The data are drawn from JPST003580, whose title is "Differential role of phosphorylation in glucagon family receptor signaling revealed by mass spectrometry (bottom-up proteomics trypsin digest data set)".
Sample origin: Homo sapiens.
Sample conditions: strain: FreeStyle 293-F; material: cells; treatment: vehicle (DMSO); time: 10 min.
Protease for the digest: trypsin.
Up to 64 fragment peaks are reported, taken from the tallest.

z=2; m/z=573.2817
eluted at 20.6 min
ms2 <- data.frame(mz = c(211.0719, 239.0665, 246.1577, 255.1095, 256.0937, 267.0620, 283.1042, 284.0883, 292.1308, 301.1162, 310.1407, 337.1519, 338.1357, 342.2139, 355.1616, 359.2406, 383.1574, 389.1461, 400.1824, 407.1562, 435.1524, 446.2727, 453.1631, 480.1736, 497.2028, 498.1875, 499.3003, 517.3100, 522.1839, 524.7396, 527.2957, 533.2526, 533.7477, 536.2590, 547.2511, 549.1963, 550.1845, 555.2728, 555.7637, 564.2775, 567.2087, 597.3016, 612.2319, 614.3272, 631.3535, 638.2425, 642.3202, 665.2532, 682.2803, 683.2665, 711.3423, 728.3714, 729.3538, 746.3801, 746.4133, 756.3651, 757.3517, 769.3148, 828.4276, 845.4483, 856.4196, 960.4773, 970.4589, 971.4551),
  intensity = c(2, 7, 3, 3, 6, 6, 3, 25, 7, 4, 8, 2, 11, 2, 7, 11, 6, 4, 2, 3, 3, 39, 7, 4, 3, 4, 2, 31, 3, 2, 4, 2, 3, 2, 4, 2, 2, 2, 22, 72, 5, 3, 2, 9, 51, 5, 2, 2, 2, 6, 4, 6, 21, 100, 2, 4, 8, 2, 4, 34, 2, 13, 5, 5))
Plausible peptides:
1. [Carbamidomethyl]-QDVDNASLAR (toss-up)
Neutral mass: 1144.549 Da
Assignments:
246.1577: y2 +AR
359.2406: y3 +L
446.2727: y4 +S
517.3100: y5 +A
631.3535: y6 +N
746.3801: y7 +D
845.4483: y8 +V
960.4773: y9 +D
301.1162: b2 +[Carbamidomethyl]-QD
400.1824: b3 +V
342.2139: y3-NH3
499.3003: y5-H2O
614.3272: y6-NH3
728.3714: y7-H2O
729.3538: y7-NH3
828.4276: y8-NH3
283.1042: b2-H2O
284.0883: b2-NH3
383.1574: b3-NH3
497.2028: b4-H2O
498.1875: b4-NH3
612.2319: b5-NH3
682.2803: b6-H2O
683.2665: b6-NH3
769.3148: b7-H2O
564.2775: prec-H2O++